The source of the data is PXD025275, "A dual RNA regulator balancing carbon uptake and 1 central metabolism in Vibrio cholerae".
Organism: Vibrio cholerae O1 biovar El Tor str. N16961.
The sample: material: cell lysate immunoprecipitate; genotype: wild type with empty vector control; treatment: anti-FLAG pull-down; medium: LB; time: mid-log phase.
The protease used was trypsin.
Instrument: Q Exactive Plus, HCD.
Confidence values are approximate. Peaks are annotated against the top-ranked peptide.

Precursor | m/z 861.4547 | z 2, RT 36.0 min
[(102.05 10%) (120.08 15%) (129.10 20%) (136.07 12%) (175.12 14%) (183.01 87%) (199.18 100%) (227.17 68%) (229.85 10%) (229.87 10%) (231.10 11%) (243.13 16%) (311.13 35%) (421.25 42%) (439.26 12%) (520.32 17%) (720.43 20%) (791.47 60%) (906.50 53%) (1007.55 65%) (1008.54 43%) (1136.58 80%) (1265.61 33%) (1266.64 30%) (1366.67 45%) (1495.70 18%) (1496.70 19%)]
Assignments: 102.05 Imm-E | 120.08 Imm-F | 175.12 y1 | 199.18 a2 | 227.17 b2 | 231.10 int. ET | 243.13 int. LE | 421.25 y3 | 439.26 b4-H2O | 520.32 y4 | 720.43 y6 | 791.47 y7 | 906.50 y8 | 1007.55 y9 | 1136.58 y10 | 1265.61 y11 | 1366.67 y12 | 1495.70 y13 | 1496.70 y13 isotope
Rank 1: LLETEETDASIVFVR
Confidence in the match: almost certain, 99%
Molecular formula: C76H124N18O27
Theoretical neutral mass: 1720.8883 Da
Precursor error: +3.8 ppm
Bond coverage: 11 of 14
Protein: ATP-dependent RNA helicase DeaD (deaD, Q9KLE2)
Protein positions: 259-273
Protein's organism: Vibrio cholerae
Precursor neutral mass: 1720.895 Da
Order taken from the database: S10-I11, F13-V14